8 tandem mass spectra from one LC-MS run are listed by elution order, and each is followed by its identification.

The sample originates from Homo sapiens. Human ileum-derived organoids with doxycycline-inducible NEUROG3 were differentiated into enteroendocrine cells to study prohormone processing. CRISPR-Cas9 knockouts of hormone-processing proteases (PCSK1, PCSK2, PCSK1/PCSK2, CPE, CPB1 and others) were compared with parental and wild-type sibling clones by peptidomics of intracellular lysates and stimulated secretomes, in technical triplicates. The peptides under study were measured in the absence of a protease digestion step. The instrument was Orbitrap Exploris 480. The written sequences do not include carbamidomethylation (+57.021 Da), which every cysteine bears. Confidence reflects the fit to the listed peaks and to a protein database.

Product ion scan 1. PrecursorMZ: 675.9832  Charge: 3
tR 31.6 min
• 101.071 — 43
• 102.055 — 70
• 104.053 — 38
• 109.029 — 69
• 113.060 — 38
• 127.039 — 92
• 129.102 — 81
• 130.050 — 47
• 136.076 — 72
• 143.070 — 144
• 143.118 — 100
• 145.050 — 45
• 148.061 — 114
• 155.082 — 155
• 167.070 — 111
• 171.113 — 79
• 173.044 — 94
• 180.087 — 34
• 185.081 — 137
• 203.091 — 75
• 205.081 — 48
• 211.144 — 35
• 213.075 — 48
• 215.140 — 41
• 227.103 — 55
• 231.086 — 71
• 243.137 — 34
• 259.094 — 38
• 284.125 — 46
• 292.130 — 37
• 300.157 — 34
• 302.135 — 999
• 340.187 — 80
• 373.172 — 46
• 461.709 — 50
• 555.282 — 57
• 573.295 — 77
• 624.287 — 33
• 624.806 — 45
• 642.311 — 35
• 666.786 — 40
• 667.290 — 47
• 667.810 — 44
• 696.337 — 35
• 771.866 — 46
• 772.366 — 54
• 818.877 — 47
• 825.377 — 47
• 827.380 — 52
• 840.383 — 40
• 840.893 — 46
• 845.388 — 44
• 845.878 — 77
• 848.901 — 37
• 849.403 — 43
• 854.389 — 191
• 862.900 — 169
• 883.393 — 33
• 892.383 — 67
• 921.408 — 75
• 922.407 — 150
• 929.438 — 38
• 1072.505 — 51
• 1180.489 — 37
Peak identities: y1 +E (148.061); y2 +G (205.081); y3 +P (302.135); y4 +A (373.172); b2 +LP (211.144); b3 +E (340.187); b6 +PMQ (696.337); b7 +E (825.377); b15^2 (827.380); b16^2 +A (862.900); y1-18 (130.050); y3-18 (284.125); b16-17^2 (854.389); imm. Q (101.071); imm. E (102.055); imm. M (104.053)
Candidate peptides:
  LPEPMQESKAEGNNQAPGE | strong, 90%

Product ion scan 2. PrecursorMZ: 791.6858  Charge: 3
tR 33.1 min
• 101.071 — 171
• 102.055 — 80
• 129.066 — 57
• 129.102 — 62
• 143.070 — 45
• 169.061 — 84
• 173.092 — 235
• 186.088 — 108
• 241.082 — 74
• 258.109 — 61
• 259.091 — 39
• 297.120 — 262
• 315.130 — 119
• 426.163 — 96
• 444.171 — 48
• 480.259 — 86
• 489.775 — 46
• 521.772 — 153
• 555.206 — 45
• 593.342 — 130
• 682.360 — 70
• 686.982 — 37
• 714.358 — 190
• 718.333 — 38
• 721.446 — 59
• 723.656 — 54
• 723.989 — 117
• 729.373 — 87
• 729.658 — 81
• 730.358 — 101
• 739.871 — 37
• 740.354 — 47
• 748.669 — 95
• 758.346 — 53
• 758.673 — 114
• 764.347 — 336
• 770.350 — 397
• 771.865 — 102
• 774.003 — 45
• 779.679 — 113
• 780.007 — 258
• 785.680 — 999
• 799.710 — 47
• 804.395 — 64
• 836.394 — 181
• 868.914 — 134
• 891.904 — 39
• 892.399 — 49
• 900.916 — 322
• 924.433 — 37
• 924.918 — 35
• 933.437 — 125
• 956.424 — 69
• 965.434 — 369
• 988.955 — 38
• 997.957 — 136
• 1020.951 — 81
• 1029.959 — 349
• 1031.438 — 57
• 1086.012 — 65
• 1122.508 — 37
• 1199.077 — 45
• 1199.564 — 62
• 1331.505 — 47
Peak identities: y4 (480.259); y5 +L (593.342); y9^2 (521.772); y12^2 +NRD (714.358); y13^2 +D (771.865); y14^2 +E (836.394); y15^2 +E (900.916); y16^2 +E (965.434); y17^2 +E (1029.959); y18^3 +Q (729.658); y19^2 +G (1122.508); y19^3 (748.669); b3 +EGQ (315.130); b4 +E (444.171); b11 (1331.505); y9-64^2 (489.775); y12-64^2 (682.360); y13-64^2 (739.871); y14-64^2 (804.395); y15-64^2 (868.914); y15-18^2 (891.904); y15-17^2 (892.399); y16-64^2 (933.437); y16-18^2 (956.424); y17-64^2 (997.957); y17-18^2 (1020.951); b2-18 (169.061); b3-18 (297.120); b4-18 (426.163); b5-18 (555.206); a1 (102.055); p-64^3 (770.350); p-18^3 (785.680); int GQ (186.088); int EE-18 (241.082); int QE (258.109); int EE (259.091); imm. Q (101.071)
Candidate peptides:
  EGQEEEEDNRDSSM[Oxidation]KLSFRA | very strong, 99%

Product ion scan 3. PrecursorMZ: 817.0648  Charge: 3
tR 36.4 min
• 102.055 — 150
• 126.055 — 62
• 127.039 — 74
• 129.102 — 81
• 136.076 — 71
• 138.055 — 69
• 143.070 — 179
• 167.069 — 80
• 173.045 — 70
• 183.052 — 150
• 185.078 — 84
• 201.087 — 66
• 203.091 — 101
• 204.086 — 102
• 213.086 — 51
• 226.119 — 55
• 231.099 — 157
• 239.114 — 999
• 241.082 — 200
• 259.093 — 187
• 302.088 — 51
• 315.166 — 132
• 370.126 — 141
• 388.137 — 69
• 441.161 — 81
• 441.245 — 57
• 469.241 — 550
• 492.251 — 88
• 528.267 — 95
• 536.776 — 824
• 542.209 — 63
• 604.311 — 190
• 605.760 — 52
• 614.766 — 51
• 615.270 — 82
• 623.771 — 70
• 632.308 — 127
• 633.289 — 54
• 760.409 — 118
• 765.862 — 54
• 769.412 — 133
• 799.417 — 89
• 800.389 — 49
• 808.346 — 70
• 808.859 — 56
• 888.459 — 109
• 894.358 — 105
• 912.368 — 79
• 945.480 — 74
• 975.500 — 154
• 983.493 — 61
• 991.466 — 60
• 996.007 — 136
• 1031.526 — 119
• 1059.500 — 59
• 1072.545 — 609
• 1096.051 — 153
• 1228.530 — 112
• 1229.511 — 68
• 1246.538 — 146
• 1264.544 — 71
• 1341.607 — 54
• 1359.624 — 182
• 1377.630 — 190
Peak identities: y3 +PQA (315.166); y5 +PG (469.241); y6 +Y (632.308); y7 +K (760.409); y8 +Q (888.459); y9 +S (975.500); y10 +P (1072.545); y10^2 (536.776); y15^2 (769.412); y18^2 +NTH (945.480); y19^2 +T (996.007); y20^2 +A (1031.526); y21^2 +E (1096.051); b2 +EE (259.093); b3 +E (388.137); b8 (912.368); b12 (1264.544); b13 +L (1377.630); y2-17 (201.087); y6-17 (615.270); y10-17^2 (528.267); b2-18 (241.082); b3-18 (370.126); b4-18 (441.161); b5-18 (542.209); b8-18 (894.358); b12-18 (1246.538); b12-18^2 (623.771); b13-18 (1359.624); b20-17^2 (1059.500); a1 (102.055); a2 (231.099); int PQ (226.119); int TH (239.114); int PSQK (441.245); int PSQKY (604.311); imm. Y (136.076)
Candidate peptides:
  EEEATNTHPPASLPSQKYPGPQA | very strong, 99%

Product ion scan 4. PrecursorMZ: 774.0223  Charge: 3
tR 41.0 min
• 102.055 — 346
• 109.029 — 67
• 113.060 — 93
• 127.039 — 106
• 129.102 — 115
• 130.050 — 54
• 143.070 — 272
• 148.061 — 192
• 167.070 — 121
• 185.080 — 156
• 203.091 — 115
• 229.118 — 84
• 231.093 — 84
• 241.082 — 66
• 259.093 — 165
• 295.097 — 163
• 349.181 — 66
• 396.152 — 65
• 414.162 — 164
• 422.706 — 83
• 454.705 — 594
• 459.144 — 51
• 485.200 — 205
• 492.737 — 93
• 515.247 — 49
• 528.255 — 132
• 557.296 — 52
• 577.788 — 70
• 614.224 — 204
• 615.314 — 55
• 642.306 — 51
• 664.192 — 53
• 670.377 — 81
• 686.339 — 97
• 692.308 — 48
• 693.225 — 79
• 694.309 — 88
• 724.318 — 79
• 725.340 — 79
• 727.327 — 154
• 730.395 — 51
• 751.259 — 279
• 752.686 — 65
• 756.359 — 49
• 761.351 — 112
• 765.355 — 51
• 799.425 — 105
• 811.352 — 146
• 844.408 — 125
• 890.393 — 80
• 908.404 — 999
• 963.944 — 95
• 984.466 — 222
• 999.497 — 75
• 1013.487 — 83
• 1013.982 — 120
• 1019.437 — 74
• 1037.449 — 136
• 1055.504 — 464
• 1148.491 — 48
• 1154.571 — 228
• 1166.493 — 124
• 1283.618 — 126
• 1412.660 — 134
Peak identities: y1 +E (148.061); y2 +M[Oxidation] (295.097); y6 (724.318); y7 +S (811.352); y8 +P (908.404); y8^2 (454.705); y9 +E (1037.449); y10 +E (1166.493); b4 (414.162); b5 +A (485.200); b7 +EL (727.327); b9 +KE (984.466); b9^2 (492.737); b10 +A (1055.504); b10^2 (528.255); b11 +V (1154.571); b11^2 (577.788); b12 +E (1283.618); b12^2 (642.306); b13 +E (1412.660); b18^2 (963.944); b19^2 +V (1013.487); y1-18 (130.050); y8-64 (844.408); y8-18 (890.393); y8-64^2 (422.706); y9-18 (1019.437); b4-18 (396.152); p-64^3 (752.686); int VE (229.118); int EE-18 (241.082); int EE (259.093); int PSSKD (515.247); imm. E (102.055); b19^2 13C (1013.982)
Candidate peptides:
  [Gln->pyro-Glu]-QSSQAELKEAVEEPSSKDVM[Oxidation]E | very strong, 99%

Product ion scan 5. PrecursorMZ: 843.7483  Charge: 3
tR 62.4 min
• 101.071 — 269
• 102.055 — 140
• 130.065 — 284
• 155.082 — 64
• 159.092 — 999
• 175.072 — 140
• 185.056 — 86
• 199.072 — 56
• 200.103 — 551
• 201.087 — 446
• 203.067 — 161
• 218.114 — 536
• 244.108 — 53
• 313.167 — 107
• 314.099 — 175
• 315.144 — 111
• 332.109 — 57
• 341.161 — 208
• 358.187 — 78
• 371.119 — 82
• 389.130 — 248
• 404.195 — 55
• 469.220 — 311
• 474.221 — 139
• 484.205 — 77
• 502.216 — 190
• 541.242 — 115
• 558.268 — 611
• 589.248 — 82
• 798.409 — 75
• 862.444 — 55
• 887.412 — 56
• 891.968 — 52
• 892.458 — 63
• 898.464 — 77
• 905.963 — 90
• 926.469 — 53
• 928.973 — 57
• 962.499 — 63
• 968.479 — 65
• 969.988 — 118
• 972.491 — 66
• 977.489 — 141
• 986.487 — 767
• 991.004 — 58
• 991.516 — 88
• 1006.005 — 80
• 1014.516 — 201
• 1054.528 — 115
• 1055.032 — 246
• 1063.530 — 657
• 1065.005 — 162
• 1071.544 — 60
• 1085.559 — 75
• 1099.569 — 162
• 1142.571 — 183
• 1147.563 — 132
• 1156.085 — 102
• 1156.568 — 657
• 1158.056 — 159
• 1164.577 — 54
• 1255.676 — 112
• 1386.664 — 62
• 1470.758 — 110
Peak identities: y2 +QA (218.114); y3 +W (404.195); y5 +PG (558.268); y19^2 (1014.516); y21^2 +GL (1099.569); b2 +DS (203.067); b3 +E (332.109); b4 +G (389.130); b5 +L (502.216); b6 +S (589.248); b9 +QGL (887.412); b10 +V (986.487); b13 +DRE (1386.664); b21^2 (1063.530); b22^2 +W (1156.568); y2-18 (200.103); y2-17 (201.087); y5-17 (541.242); y17-17^2 (898.464); y19-17^2 (1006.005); b2-18 (185.056); b3-18 (314.099); b4-18 (371.119); b5-18 (484.205); b10-18 (968.479); b19-18^2 (977.489); b21-18^2 (1054.528); b22-18^2 (1147.563); a2 (175.072); a5 (474.221); int PG (155.082); int GW (244.108); int WQ (315.144); int PGW (341.161); int PGWQ (469.220); imm. Q (101.071); imm. E (102.055); imm. W (159.092); b21-18^2 13C (1055.032)
Candidate peptides:
  DSEGLSQGLVDREKGLSAEPGWQA | strong, 90%

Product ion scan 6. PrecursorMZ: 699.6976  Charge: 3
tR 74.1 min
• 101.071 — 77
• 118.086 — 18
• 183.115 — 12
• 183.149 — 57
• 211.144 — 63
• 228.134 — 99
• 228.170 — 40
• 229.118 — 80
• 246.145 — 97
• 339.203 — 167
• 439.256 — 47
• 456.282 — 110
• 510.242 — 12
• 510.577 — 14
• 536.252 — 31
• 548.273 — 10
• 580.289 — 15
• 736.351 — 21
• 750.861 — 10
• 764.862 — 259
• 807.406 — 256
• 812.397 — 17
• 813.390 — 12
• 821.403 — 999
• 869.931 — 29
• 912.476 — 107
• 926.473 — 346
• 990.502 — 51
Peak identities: y1 +V (118.086); y2 +Q (246.145); y4 +PL (456.282); b9^2 (536.252); b13^2 (736.351); b14^2 +G (764.862); b15^2 +L (821.403); b16^2 +P (869.931); b17^2 +L (926.473); b18^2 +Q (990.502); y2-18 (228.134); y2-17 (229.118); y4-17 (439.256); b15-18^2 (812.397); int LP-28 (183.149); int LP (211.144); int PLQ (339.203); imm. Q (101.071)
Candidate peptides:
  GWRPSSREDSLEAGLPLQV | strong, 90%

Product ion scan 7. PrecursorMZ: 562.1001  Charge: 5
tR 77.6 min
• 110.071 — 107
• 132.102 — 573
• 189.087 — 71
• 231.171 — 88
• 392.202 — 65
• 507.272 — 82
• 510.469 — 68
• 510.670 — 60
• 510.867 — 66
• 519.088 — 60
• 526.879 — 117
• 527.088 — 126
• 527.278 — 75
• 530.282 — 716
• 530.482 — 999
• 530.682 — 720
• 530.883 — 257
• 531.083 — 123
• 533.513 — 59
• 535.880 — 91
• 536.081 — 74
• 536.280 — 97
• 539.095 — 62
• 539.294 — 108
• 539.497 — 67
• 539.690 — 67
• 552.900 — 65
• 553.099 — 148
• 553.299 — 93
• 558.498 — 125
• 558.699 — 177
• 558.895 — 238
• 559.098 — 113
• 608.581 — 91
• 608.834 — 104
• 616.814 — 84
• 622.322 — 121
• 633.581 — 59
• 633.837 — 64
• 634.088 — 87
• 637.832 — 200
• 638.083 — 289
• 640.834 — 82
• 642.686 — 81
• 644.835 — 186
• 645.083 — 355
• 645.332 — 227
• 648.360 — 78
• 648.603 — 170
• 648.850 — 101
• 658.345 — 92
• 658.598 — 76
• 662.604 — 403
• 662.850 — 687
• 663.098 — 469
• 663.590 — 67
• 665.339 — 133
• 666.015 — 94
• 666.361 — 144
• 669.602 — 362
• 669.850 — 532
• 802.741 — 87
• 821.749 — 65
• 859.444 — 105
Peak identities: y1 +L (132.102); y2 +V (231.171); y23^5 (539.095); b16^3 (622.322); b17^3 +E (665.339); b20^3 +HFK (802.741); b21^3 +G (821.749); b22^3 +L (859.444); y12-18^2 (669.850); a2 (189.087); p-18^5 (558.498); p-17^5 (558.699); imm. H (110.071); y23^5 13C (539.294); y23^5 13C2 (539.497); p-17^5 13C (558.895); p-17^5 13C2 (559.098)
Candidate peptides:
  DTHKSEIAHRFKDLGEEHFKGLVL | strong, 90%

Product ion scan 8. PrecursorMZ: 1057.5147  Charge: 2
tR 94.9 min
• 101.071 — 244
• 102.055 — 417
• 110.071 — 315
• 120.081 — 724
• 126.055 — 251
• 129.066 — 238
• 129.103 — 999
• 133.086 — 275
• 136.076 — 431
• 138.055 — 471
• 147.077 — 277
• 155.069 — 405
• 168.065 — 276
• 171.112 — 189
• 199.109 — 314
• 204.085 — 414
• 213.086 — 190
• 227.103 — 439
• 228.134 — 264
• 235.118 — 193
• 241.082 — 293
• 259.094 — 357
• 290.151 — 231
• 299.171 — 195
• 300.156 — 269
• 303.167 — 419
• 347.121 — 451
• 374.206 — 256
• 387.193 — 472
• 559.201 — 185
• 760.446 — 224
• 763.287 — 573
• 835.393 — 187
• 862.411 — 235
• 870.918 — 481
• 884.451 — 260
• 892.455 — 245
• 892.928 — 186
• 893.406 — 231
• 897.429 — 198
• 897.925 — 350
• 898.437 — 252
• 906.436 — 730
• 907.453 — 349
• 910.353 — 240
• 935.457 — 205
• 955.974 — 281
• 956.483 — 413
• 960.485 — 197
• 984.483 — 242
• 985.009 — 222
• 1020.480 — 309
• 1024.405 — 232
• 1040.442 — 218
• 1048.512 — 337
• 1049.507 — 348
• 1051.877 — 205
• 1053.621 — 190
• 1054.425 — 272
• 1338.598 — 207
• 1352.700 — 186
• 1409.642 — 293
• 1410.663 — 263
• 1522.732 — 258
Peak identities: y2 +AG (147.077); y4 +VG (303.167); y5 +A (374.206); y18^2 (884.451); b4 (347.121); b6 +PD (559.201); b8 +GF (763.287); b9 +F (910.353); b10 +N (1024.405); b13 +SKV (1338.598); b14 +A (1409.642); b15 +L (1522.732); b16^2 +F (835.393); b17^2 +A (870.918); b18^2 +A (906.436); b19^2 +V (955.974); b20^2 +G (984.483); y2-18 (129.066); b17-17^2 (862.411); b18-18^2 (897.429); b18-17^2 (897.925); p-18^2 (1048.512); int AVG (228.134); int FAA (290.151); int AAVG (299.171); imm. F (120.081); b19^2 13C (956.483)
Candidate peptides:
  SSGDPDGFFNSKVALFAAVGAG | very strong, 99%